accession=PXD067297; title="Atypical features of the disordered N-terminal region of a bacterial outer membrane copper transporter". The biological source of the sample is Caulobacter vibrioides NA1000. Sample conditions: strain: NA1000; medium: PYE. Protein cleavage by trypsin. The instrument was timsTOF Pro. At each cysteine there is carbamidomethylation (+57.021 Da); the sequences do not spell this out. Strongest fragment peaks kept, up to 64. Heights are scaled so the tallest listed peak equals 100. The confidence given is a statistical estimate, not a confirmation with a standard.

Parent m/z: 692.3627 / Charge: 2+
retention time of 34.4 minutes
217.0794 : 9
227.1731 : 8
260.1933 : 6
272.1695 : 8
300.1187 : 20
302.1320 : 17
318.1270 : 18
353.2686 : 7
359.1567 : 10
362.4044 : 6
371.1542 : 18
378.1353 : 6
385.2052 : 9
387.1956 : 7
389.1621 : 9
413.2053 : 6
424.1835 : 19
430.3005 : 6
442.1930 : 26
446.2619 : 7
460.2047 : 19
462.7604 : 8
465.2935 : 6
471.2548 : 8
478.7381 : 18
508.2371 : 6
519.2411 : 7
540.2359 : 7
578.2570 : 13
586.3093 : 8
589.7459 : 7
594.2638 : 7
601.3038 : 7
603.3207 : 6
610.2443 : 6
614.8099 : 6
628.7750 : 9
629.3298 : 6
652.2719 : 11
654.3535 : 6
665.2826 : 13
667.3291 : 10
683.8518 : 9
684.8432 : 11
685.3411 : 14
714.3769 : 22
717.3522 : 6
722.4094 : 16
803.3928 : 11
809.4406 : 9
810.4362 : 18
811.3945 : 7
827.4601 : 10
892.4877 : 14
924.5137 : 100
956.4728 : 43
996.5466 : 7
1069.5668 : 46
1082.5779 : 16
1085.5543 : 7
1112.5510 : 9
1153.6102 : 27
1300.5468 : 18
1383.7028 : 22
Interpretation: TEASAPLIDVDPR [low]; alternatively TEASAPIIDVDPR [low]
Neutral mass: 1382.711 Da
Peak labels for the leading candidate:
y8: 924.5137
y11: 1153.6102
b5-H2O: 442.1930
prec: 1383.7028
y6: 714.3769
b5: 460.2047
y7-NH3: 810.4362
b4-H2O: 371.1542
b3: 302.1320
y10: 1082.5779
int(EASA): 359.1567
y7: 827.4601
y7-H2O: 809.4406
b11: 1112.5510
prec-NH3^2: 683.8518
b4: 389.1621
y8^2: 462.7604
y2: 272.1695
y5: 601.3038
y3: 387.1956